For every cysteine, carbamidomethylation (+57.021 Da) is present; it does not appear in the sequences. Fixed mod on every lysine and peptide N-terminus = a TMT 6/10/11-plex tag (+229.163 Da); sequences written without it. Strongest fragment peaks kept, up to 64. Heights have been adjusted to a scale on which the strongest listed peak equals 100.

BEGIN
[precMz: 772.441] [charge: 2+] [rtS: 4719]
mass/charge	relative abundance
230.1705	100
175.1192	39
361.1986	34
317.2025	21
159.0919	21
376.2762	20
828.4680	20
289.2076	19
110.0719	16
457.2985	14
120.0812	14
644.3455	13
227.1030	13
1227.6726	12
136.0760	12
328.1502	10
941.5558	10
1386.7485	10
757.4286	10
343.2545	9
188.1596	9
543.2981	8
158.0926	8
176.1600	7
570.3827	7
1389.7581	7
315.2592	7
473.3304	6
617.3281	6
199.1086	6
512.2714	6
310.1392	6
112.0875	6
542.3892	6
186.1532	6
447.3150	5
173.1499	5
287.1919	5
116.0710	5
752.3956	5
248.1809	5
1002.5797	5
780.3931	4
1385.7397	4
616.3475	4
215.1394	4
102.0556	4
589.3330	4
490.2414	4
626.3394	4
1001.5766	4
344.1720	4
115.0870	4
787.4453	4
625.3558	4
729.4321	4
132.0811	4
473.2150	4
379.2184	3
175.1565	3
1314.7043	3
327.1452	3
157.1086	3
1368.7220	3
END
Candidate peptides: {"SPETIALIWER": "probable"}
Modified residues: only the fixed ones; Molecular formula: C68[13C]4H115N16[15N]O20; Calculated mass: 1542.8609 Da; Share of listed intensity explained: 55%; Cleavages seen: 8 of 10; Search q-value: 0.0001; Protein match: Acetyl-coenzyme A synthetase 2-like, mitochondrial (Acss1, Q99NB1); Residues: 115-125; Organism: Mus musculus; Stretches of unproven order: P2-E3, W9-E10
Explained peaks: 175.12 y1; 490.24 y3; 787.45 y6; 1001.58 y8; 1227.67 y10; 317.20 b1; 543.30 b3; 644.35 b4; 757.43 b5; 828.47 b6; 941.56 b7; 157.11 y1-H2O; 158.09 y1-NH3; 473.22 y3-NH3; 626.34 b4-H2O; 289.21 a1; 616.35 a4; 729.43 a5; 310.14 PET-H2O internal; 328.15 PET internal; 512.27 PETIA internal; 625.36 PETIAL internal; 102.06 Imm-E; 112.09 Imm-R-NH3; 159.09 Imm-W; 230.17 tag ion; 1002.58 y8 M+1

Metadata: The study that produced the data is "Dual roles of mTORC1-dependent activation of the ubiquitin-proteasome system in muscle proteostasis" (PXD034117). The sample analysed here came from Mus musculus. The sample: material: skeletal muscle. The peptides come from proteins digested with trypsin. Mass spectrometer: Q Exactive HF.